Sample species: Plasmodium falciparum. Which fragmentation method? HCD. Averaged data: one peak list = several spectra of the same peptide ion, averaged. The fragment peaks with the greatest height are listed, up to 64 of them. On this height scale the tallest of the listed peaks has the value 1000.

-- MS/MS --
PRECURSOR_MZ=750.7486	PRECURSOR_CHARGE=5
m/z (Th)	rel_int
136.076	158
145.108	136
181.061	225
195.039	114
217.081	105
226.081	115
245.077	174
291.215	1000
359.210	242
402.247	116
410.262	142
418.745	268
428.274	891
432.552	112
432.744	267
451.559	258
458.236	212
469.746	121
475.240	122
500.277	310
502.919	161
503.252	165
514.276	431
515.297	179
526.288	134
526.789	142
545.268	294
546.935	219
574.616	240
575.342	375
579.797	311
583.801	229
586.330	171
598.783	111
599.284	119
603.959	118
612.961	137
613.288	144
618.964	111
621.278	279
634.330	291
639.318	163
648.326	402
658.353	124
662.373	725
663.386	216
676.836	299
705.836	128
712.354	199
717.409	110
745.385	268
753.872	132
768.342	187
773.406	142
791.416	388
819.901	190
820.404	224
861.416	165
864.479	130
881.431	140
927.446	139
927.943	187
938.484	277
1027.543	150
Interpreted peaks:
y1	291.215
y2	428.274
y3	575.342
y4	662.373
y5	791.416
y6	938.484
y6(2+)	469.746
y7(2+)	526.288
y8(2+)	583.801
y10(2+)	705.836
b4	717.409
b4(2+)	359.210
b5	864.479
b5(2+)	432.744
b6	1027.543
b6(2+)	514.276
b7(2+)	579.797
b8(2+)	648.326
b8(3+)	432.552
b9(2+)	676.836
b9(3+)	451.559
b10(2+)	712.354
b10(3+)	475.240
b12(2+)	819.901
b12(3+)	546.935
b14(2+)	927.446
y2-18	410.262
y5-18	773.406
b8-18(2+)	639.318
b11-18(2+)	753.872
b13-18(2+)	861.416
ES internal	217.081
DE internal	245.077
imm. Y	136.076
tag ion	145.108
y7(2+) M+1	526.789
y4 M+1	663.386
b12(2+) M+1	820.404
b14(2+) M+1	927.943
Assignment: (itraq4)-K(itraq4)GENFYMHGATNTNEQNDDEDLFESFHK(itraq4) (98%)
PTMs: an iTRAQ 4-plex tag on the N-terminus, an iTRAQ 4-plex tag on K1 and an iTRAQ 4-plex tag on K28 | Molecular formula: C154[13C]9H237N42[15N]3O55S | Calculated mass: 3748.7065 Da | Explained intensity: 68% | Backbone bonds with an ion: 18 of 27 | Residues whose order the peaks leave open: K1-N4, T11-N12, T13-N14, E15-D18, D19-E20